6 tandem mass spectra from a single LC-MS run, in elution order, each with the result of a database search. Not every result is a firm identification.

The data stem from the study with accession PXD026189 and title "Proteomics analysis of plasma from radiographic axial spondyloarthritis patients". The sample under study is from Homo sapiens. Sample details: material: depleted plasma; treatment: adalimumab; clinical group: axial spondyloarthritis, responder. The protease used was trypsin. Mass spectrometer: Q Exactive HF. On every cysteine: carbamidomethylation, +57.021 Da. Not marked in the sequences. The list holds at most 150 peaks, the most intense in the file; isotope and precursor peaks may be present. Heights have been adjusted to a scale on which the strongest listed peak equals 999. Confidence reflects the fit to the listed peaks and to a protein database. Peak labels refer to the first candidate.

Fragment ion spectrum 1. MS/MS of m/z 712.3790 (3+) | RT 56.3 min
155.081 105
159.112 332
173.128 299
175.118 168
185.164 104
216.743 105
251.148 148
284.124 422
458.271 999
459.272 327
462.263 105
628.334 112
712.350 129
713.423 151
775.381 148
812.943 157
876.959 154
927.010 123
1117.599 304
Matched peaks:
m/z 175.118: y1
m/z 462.263: y4
m/z 1117.599: y9
m/z 812.943: y14^2+
m/z 876.959: y15^2+
m/z 155.081: b2
m/z 284.124: b3
Putative peptide: GPEVQLVAHSPW(+15.99)LKDSLSR, probability 35%; or anything else, probability 65%
Measured neutral mass: 2134.115 Da

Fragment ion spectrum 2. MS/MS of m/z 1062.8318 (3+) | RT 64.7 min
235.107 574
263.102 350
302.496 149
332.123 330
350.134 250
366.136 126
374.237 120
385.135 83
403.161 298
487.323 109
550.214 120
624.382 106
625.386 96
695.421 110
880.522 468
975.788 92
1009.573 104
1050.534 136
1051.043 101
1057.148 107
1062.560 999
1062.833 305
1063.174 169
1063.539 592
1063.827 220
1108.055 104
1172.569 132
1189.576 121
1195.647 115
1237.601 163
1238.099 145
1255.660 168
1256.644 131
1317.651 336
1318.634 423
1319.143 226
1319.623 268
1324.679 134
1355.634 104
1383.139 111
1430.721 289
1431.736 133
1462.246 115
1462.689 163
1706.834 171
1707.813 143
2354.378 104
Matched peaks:
m/z 374.237: y3
m/z 487.323: y4
m/z 624.382: y5
m/z 695.421: y6
m/z 880.522: y8
m/z 1009.573: y9
m/z 1195.647: y10
m/z 1324.679: y11
m/z 1050.534: y18^2+
m/z 1108.055: y19^2+
m/z 1172.569: y20^2+
m/z 1318.634: y22^2+
m/z 1383.139: y23^2+
m/z 263.102: b2
m/z 350.134: b3
m/z 550.214: b5
m/z 332.123: b3-18
m/z 403.161: b4-18
m/z 235.107: a2
m/z 625.386: y5 isotope
m/z 1051.043: y18^2+ isotope
m/z 1319.143: y22^2+ isotope
Putative peptide: DFSAEYEEDGKYEGLQEWEGKAHLNIK picked at isotope +1, probability 99%
Molecular formula: C142H205N35O49
Share of listed intensity explained: 46%
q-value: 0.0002
Measured neutral mass: 3185.474 Da (M+1 peak)

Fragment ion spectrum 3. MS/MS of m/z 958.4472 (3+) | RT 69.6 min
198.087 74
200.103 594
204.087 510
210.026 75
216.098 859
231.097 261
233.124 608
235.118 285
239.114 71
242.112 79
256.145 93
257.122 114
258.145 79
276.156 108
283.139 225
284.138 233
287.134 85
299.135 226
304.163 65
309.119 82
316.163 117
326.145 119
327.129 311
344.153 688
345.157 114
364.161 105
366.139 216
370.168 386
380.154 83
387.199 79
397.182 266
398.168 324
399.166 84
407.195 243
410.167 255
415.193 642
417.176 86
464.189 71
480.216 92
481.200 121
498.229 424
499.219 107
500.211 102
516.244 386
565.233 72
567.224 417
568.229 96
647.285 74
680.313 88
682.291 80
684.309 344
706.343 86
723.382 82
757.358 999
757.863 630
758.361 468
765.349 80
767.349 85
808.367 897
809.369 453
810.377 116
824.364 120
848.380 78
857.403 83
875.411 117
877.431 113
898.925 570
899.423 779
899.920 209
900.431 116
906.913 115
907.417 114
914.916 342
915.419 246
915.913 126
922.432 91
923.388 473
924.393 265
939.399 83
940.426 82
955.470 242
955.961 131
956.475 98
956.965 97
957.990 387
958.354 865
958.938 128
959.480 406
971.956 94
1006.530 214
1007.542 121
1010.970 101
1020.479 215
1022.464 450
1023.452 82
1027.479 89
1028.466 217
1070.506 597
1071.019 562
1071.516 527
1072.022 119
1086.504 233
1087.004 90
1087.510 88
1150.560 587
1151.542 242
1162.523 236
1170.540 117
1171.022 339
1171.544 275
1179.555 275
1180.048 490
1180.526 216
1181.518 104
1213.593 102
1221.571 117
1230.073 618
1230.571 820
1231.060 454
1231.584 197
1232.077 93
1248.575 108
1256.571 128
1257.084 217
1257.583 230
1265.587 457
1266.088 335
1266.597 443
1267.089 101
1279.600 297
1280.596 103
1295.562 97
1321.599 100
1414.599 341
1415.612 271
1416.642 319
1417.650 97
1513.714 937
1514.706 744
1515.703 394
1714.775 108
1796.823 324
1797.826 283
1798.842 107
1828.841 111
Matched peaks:
m/z 276.156: y2
m/z 407.195: y3
m/z 567.224: y4
m/z 680.313: y5
m/z 808.367: y7
m/z 923.388: y8
m/z 1022.464: y9
m/z 1150.560: y10
m/z 1279.600: y11
m/z 1416.642: y12
m/z 1513.714: y13
m/z 757.358: y13^2+
m/z 1828.841: y15
m/z 914.916: y15^2+
m/z 1086.504: y18^2+
m/z 1179.555: y19^2+
m/z 1230.073: y20^2+
m/z 1265.587: y21^2+
m/z 216.098: b3
m/z 344.153: b4
m/z 415.193: b5
m/z 516.244: b6
m/z 258.145: y2-18
m/z 1170.540: y19-18^2+
m/z 1171.022: y19-17^2+
m/z 1221.571: y20-17^2+
m/z 1256.571: y21-18^2+
m/z 1257.084: y21-17^2+
m/z 198.087: b3-18
m/z 326.145: b4-18
m/z 327.129: b4-17
m/z 397.182: b5-18
m/z 398.168: b5-17
m/z 498.229: b6-18
m/z 499.219: b6-17
m/z 684.309: b7-18
m/z 1027.479: b10-18
m/z 1028.466: b10-17
m/z 316.163: a4
m/z 387.199: a5
m/z 200.103: internal AQ
m/z 231.097: internal TE
m/z 235.118: internal PH
m/z 257.122: internal GAQ
m/z 345.157: internal ALC
m/z 364.161: internal PHE
m/z 399.166: internal WTE-18
m/z 417.176: internal WTE
m/z 568.229: y4 isotope
m/z 757.863: y13^2+ isotope
m/z 758.361: y13^2+ 2nd isotope
m/z 809.369: y7 isotope
m/z 810.377: y7 2nd isotope
m/z 915.419: y15^2+ isotope
m/z 924.393: y8 isotope
m/z 1087.004: y18^2+ isotope
m/z 1087.510: y18^2+ 2nd isotope
m/z 1180.048: y19^2+ isotope
m/z 1230.571: y20^2+ isotope
m/z 1257.583: y21-17^2+ isotope
m/z 1266.088: y21^2+ isotope
m/z 1266.597: y21^2+ 2nd isotope
m/z 1267.089: y21^2+ 3rd isotope
m/z 1280.596: y11 isotope
m/z 1417.650: y12 isotope
m/z 1514.706: y13 isotope
m/z 1515.703: y13 2nd isotope
Putative peptide: SGAQATWTELP(+15.99)W(+15.99)PHEKVDGALCMEK, probability 40%; or anything else, probability 60%
Measured neutral mass: 2872.320 Da

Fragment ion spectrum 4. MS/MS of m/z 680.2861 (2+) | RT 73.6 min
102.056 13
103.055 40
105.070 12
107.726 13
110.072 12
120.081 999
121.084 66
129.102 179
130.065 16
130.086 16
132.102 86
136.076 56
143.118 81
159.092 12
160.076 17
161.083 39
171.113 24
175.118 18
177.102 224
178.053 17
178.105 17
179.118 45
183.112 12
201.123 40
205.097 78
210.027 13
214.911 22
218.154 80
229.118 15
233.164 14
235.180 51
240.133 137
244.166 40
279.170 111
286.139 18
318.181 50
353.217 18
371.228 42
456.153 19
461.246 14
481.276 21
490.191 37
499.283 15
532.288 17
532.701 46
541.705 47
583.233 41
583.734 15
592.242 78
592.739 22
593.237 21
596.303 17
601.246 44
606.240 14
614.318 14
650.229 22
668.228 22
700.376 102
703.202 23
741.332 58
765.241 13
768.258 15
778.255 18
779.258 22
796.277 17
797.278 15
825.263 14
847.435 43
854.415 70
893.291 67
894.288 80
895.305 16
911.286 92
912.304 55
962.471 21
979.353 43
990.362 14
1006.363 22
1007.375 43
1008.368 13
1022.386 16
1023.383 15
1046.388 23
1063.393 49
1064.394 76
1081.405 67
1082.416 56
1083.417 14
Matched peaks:
m/z 132.102: y1
m/z 279.170: y2
m/z 371.228: b3
m/z 499.283: b4
m/z 614.318: b5
m/z 796.277: b6
m/z 911.286: b7
m/z 456.153: b7^2+
m/z 1081.405: b9
m/z 318.181: y3-18
m/z 240.133: b2-18
m/z 353.217: b3-18
m/z 481.276: b4-18
m/z 596.303: b5-18
m/z 778.255: b6-18
m/z 893.291: b7-18
m/z 1006.363: b8-18
m/z 1063.393: b9-18
m/z 1064.394: b9-17
m/z 532.701: b9-17^2+
m/z 102.056: a1
m/z 143.118: internal LG-28
m/z 171.113: internal LG
m/z 177.102: internal GF-28
m/z 201.123: internal DL-28
m/z 205.097: internal GF
m/z 229.118: internal DL
m/z 286.139: internal DLG
m/z 120.081: immonium F
m/z 121.084: immonium F isotope
m/z 178.105: internal GF-28 isotope
m/z 797.278: b6 isotope
m/z 1082.416: b9 isotope
m/z 1083.417: b9 2nd isotope
Putative peptide: EKLQDEDLGFL with an iron(III) ion in place of three protons (+52.911 Da); the site is not settled, probability 90%
Measured neutral mass: 1358.558 Da

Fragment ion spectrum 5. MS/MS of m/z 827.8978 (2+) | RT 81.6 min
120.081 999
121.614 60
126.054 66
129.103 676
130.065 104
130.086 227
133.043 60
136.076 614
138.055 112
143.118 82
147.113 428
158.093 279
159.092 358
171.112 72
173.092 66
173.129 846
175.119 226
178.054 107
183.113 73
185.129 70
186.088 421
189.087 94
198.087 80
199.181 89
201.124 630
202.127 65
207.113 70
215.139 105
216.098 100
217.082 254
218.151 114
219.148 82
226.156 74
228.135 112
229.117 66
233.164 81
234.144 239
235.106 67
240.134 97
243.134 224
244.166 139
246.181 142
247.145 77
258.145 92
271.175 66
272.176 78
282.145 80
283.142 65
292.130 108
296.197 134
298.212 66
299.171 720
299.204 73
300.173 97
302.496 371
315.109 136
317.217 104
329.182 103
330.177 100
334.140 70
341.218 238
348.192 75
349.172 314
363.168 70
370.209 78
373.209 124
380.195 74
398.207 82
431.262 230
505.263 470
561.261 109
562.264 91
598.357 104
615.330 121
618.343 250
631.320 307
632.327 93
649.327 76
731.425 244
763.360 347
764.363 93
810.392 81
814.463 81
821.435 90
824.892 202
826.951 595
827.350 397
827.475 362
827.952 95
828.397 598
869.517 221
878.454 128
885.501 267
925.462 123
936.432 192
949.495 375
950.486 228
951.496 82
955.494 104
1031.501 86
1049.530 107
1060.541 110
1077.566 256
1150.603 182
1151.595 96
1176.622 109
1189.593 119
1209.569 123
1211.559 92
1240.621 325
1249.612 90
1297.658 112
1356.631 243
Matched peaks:
m/z 147.113: y1
m/z 218.151: y2
m/z 317.217: y3
m/z 431.262: y4
m/z 649.327: y5
m/z 936.432: y8
m/z 1049.530: y9
m/z 1209.569: y10
m/z 1356.631: y11
m/z 186.088: b2
m/z 299.171: b3
m/z 129.103: y1-18
m/z 130.086: y1-17
m/z 201.124: y2-17
m/z 1031.501: y9-18
m/z 282.145: b3-17
m/z 158.093: a2
m/z 271.175: a3
m/z 120.081: immonium F
m/z 133.043: immonium C(cam)
m/z 159.092: immonium W
m/z 202.127: y2-17 isotope
m/z 300.173: b3 isotope
Putative peptide: NALFCLESAW(+31.99)NVAK, probability 90%
Molecular formula: C73H111N19O23S
Error: -0.6 ppm
Share of listed intensity explained: 30%
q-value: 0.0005
Measured neutral mass: 1653.781 Da

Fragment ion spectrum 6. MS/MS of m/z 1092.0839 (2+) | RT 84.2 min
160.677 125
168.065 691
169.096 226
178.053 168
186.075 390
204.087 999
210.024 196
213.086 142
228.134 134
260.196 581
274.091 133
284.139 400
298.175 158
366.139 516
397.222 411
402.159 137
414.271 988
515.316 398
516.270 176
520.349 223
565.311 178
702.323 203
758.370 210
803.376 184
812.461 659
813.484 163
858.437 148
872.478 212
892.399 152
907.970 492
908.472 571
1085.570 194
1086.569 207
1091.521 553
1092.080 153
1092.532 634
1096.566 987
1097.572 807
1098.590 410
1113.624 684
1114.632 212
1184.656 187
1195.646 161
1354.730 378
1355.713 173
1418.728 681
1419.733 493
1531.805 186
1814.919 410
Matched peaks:
m/z 260.196: y2
m/z 414.271: y4
m/z 515.316: y5
m/z 1113.624: y10
m/z 1184.656: y11
m/z 1418.728: y13
m/z 1531.805: y14
m/z 1814.919: y16
m/z 907.970: y16^2+
m/z 298.175: b3
m/z 812.461: y7-18
m/z 1354.730: y13-64
m/z 1092.080: parent^2+
m/z 397.222: internal PWL
m/z 565.311: internal PAPWL
m/z 702.323: internal PWLSM(+15.99)A
m/z 908.472: y16^2+ isotope
m/z 1114.632: y10 isotope
m/z 1419.733: y13 isotope
Putative peptide: SLPAPWLSM(+15.99)APVSW(+15.99)ITPGLK, probability 35%; or anything else, probability 65%
Measured neutral mass: 2182.153 Da